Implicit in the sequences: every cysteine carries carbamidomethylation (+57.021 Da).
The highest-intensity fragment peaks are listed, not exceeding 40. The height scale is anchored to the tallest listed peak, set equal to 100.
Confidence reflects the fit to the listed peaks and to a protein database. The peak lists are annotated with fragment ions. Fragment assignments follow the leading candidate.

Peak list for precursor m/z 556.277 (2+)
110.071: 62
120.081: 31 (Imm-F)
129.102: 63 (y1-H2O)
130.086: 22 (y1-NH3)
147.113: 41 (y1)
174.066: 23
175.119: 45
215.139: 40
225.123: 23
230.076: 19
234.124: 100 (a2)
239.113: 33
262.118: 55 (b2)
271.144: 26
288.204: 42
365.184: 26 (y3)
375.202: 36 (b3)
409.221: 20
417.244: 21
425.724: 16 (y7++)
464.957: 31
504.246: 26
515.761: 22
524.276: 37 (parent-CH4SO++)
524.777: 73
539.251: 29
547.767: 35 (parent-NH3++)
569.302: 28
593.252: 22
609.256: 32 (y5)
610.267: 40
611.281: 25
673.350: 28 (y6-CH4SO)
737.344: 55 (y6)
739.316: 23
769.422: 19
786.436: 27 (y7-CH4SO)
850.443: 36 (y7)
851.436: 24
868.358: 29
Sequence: NFLKEDAM(ox)K (confidence 0.99)
Calculated mass: 1110.5379 Da
Matched intensity: 46%
Precursor neutral mass: 1110.539 Da
Order not fixed by the main ion series: N1-F2, E5-D6, A7-M8

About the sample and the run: The biological material was derived from Homo sapiens. Digestion protease: trypsin. Fragmentation used: HCD.